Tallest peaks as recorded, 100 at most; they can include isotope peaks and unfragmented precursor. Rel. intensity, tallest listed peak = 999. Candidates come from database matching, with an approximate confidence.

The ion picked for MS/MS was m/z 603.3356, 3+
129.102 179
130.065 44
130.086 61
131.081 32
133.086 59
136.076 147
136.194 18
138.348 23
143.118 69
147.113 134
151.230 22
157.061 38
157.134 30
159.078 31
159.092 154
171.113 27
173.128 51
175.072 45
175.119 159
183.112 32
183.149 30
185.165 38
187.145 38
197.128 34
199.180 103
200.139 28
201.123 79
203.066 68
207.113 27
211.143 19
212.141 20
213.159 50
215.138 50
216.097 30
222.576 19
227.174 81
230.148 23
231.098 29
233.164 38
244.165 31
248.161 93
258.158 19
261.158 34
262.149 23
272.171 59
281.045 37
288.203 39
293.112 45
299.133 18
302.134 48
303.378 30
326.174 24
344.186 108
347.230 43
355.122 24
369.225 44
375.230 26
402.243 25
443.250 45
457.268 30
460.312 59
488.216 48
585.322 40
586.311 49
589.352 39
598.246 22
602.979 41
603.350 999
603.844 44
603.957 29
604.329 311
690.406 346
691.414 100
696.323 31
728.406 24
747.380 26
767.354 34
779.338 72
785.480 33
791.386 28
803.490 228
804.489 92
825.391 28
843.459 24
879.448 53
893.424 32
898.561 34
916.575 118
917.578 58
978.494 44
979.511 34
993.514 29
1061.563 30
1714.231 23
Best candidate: SDVWSFGILLTELVTK (0.99)
Chemical formula: C85H134N18O25
Calculated mass: 1806.9768 Da
Error: +4.5 ppm
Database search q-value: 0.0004
Assigned peaks: 147.113 (y1+), 248.161 (y2+), 347.230 (y3+), 460.312 (y4+), 589.352 (y5+), 690.406 (y6+), 803.490 (y7+), 402.243 (y7++), 916.575 (y8+), 203.066 (b2+), 302.134 (b3+), 488.216 (b4+), 779.338 (b7+), 129.102 (y1-H2O+), 130.086 (y1-NH3+), 230.148 (y2-H2O+), 785.480 (y7-H2O+), 898.561 (y8-H2O+), 175.072 (a2+), 443.250 (internal TELV), 457.268 (internal LLTE), 159.092 (immonium W), 691.414 (y6+ iso1), 804.489 (y7+ iso1), 917.578 (y8+ iso1)

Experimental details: Sampled organism(s): Homo sapiens. Protein digestion was performed with trypsin. The instrument was Q Exactive HF, and the fragmentation method was HCD.